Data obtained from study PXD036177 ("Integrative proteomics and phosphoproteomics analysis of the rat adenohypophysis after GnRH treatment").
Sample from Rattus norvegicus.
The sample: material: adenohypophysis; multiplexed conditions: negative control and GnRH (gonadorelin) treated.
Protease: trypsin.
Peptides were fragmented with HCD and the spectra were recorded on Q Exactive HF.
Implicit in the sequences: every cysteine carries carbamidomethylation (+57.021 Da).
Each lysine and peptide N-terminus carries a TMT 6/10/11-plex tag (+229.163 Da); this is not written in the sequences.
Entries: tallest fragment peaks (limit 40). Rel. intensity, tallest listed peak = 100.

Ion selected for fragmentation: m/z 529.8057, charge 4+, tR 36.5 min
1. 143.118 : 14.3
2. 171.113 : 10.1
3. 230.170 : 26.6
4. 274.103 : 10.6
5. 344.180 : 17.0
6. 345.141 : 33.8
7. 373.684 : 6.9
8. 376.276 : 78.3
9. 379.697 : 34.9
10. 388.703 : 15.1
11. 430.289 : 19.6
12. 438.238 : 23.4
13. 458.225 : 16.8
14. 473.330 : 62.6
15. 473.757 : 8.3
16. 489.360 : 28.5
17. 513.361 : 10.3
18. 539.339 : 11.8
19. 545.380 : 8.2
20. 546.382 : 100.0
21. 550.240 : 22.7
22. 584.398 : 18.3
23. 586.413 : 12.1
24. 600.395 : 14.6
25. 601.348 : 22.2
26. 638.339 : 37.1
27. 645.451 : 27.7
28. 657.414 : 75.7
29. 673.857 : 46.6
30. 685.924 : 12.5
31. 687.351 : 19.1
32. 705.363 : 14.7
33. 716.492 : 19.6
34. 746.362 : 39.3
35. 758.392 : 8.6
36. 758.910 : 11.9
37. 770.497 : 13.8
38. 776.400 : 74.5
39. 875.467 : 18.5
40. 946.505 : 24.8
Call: VTVAGLAGKDPVQCSR (fairly confident)
Molecular formula: C85[13C]8H160N24[15N]2O27S
Monoisotopic mass: 2115.1876 Da
Error: +2.9 ppm
Intensity explained: 33%
Protein: Parkinson disease protein 7 homolog (Park7, O88767)
Protein positions: 33-48
Organism: Rattus norvegicus
Measured neutral mass: 2115.194 Da
Residues whose order the peaks leave open: V1-T2, V3-A4, G8-D10, P11-V12, Q13-R16
Identified fragments:
cleaved tag: 230.170
y6^2: 373.684
b2: 430.289
y4: 550.240
b4: 600.395
internal AGKD: 601.348
y9^2: 638.339
b5: 657.414
y10^2: 673.857
b10^2: 685.924
y6: 746.362
y12^2: 758.910
b6: 770.497